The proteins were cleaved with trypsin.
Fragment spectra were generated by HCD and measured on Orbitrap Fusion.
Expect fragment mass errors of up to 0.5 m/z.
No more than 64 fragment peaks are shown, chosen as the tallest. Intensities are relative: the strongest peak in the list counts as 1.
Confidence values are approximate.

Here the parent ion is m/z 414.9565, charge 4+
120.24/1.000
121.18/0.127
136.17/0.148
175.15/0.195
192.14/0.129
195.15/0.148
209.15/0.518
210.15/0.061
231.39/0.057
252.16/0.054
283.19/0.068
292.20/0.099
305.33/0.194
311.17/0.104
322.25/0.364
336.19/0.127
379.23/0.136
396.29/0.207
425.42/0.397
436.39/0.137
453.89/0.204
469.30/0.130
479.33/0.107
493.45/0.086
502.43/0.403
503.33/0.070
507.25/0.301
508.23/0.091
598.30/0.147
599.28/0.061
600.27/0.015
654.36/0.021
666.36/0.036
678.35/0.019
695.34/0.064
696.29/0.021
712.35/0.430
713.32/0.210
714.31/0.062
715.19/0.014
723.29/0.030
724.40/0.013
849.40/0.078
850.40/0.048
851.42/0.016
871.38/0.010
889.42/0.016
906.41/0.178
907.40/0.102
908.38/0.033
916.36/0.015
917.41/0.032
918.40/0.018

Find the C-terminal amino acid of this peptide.
R (arginine).

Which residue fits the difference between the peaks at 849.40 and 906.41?
Delta = 57.01; match: glycine (G) (residue mass 57.02).

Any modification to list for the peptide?
No reportable modification.

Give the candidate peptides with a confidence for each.
AHLGQFPGHNEFFR
Certainty: 99%

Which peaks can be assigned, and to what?
120.24,immonium F
209.15,b2
712.35,y5
502.43,y8(2+)
425.42,y6(2+)
322.25,y2 or b3
507.25,b5
713.32,y5 iso1
453.89,y7(2+)
175.15,y1
906.41,y7
598.30,y4
379.23,b4
469.30,y3
192.14,b2-NH3
479.33,a5
907.40,y7 iso1
508.23,b5 iso1
493.45,y8-H2O(2+)
849.40,y6
695.34,y5-NH3
599.28,y4 iso1
850.40,y6 iso1
696.29,y5-NH3 iso1
654.36,b6

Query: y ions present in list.
y1, y3, y4, y5, y6, y7 and y8.

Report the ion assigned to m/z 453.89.
It is y7(2+) at m/z 453.89: the last 7 residues (GHNEFFR), charge 2+.

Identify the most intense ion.
m/z 120.24, ion immonium F, the immonium ion of phenylalanine.